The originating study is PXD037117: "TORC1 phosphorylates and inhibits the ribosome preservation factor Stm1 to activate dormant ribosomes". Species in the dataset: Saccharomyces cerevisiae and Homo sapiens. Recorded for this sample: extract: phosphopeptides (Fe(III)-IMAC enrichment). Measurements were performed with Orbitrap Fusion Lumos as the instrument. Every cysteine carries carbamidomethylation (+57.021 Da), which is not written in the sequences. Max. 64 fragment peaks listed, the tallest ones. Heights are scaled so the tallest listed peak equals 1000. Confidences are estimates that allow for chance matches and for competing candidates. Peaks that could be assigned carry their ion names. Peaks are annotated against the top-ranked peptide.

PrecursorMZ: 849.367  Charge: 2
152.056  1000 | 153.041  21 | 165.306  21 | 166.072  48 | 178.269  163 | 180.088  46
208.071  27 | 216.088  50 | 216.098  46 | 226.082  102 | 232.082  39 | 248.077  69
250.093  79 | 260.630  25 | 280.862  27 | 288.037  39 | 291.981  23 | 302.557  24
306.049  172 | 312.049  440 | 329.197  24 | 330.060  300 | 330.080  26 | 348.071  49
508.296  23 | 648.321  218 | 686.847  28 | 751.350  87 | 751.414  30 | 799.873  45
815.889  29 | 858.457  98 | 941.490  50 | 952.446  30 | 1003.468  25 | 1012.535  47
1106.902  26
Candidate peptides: no confident match
Precursor neutral mass: 1696.719 Da